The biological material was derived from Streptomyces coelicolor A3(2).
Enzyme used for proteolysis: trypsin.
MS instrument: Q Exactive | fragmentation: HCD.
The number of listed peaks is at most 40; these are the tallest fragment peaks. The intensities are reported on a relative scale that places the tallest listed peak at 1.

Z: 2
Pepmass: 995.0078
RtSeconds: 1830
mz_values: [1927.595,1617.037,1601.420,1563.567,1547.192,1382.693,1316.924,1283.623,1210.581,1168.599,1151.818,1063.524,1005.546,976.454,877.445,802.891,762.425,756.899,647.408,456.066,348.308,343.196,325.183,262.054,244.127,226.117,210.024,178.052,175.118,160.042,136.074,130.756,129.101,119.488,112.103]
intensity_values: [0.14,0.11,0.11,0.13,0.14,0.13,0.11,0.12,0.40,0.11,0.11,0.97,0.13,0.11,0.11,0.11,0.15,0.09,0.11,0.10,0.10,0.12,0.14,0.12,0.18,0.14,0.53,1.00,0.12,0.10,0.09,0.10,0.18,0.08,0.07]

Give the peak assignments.
762.425 y(6)
877.445 y(7)
1005.546 y(8)
1168.599 y(9)
1283.623 y(10)
1382.693 y(11)
244.127 b(2)
343.196 b(3)
129.101 y(1)-H2O
226.117 b(2)-H2O
325.183 b(3)-H2O
136.074 Y immonium

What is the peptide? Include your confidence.
1. DKVTYVDYKDTNMLRK (99%)

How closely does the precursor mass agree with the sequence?
m/z calculated: 995.0091. Resulting error: -1.3 ppm.